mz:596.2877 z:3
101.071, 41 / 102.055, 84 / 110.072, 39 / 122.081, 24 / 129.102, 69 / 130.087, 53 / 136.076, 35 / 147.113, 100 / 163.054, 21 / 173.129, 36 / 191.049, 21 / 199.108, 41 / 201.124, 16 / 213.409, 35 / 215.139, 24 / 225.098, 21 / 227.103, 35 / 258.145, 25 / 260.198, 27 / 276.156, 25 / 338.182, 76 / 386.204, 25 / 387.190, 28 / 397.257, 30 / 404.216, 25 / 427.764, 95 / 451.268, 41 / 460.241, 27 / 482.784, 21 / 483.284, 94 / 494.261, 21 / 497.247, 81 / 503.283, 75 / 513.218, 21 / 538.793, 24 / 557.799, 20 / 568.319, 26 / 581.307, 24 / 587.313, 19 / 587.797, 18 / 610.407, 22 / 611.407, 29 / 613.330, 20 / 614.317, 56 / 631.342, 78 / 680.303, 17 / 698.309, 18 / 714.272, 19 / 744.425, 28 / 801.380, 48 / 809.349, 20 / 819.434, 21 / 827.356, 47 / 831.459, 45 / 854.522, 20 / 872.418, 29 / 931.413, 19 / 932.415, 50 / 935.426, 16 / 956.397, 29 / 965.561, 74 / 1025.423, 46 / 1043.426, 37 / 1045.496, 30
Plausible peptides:
1. LESHGSSEESLQVQEK (prob. 99%)
PTMs: none
Precursor error: +1.8 ppm
Backbone bonds with an ion: 9 of 15
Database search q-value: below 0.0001
From protein: Versican core protein (Vcan, Q62059)
Position in protein: 2580-2595
Protein's organism: Mus musculus
Measured neutral mass: 1785.841 Da
Order not fixed by the main ion series: L1-S7
Assigned peaks:
y1: 147.113
y2: 276.156
y3: 404.216
y4: 503.283
y5: 631.342
y6: 744.425
y7: 831.459
b7: 698.309
b8: 827.356
b9: 956.397
b10: 1043.426
y1-H2O: 129.102
y1-NH3: 130.087
y2-H2O: 258.145
y3-H2O: 386.204
y3-NH3: 387.190
y5-H2O: 613.330
y5-NH3: 614.317
b7-H2O: 680.303
b8-H2O: 809.349
b10-H2O: 1025.423
b10-H2O^2+: 513.218
a2: 215.139
Imm-Q: 101.071
Imm-E: 102.055
Imm-H: 110.072

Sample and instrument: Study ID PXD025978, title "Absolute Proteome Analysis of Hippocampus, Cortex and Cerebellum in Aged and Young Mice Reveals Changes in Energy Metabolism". The sample is from Mus musculus. Conditions of this sample: strain: C57BL/10J; extract: SDS lysate, MED FASP LysC and trypsin digest. The sample was digested using trypsin. The measurements used Q Exactive HF as the mass spectrometer and HCD for fragmentation.